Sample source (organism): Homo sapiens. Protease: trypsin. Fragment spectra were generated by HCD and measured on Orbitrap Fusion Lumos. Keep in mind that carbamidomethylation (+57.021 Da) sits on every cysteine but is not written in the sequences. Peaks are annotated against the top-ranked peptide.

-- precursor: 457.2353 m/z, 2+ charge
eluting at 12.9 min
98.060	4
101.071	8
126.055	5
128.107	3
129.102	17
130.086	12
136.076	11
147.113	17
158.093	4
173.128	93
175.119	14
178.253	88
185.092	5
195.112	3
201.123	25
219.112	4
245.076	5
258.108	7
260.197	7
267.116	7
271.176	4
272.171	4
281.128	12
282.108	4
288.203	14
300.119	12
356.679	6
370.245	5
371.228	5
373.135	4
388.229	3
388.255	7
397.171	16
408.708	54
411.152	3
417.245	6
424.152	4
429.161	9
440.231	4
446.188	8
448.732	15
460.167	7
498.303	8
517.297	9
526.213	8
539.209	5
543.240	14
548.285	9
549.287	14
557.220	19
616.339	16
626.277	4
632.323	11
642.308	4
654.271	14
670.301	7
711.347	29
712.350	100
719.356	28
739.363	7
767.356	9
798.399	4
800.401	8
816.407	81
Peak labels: {"y7": 816.407, "y7 2+": 408.708, "y6": 719.356, "internal-PSDEQ": 557.220, "y1": 147.113, "y1-H2O": 129.102, "b4": 397.171, "b6": 654.271, "internal-PSD": 300.119, "y1-NH3": 130.086, "y5": 632.323, "b7": 767.356, "y4": 517.297, "internal-PSDE": 429.161, "immonium Q": 101.071, "b5": 526.213, "internal-SDEQ": 460.167, "a7": 739.363, "y2": 260.197, "y3": 388.255, "internal-PSDEQL": 670.301, "y3-NH3": 371.228, "y3-H2O": 370.245, "internal-PSD-H2O": 282.108, "internal-DEQ": 373.135, "y7-H2O": 798.399, "a6": 626.277, "b2": 195.112}
Hits: {"PPSDEQLK": "confident"}
Modifications: none | Formula: C39H64N10O15 | Calculated mass: 912.4553 Da | Precursor error: +0.9 ppm | Termini: one end was not made by the enzyme | Order not fixed by the main ion series: none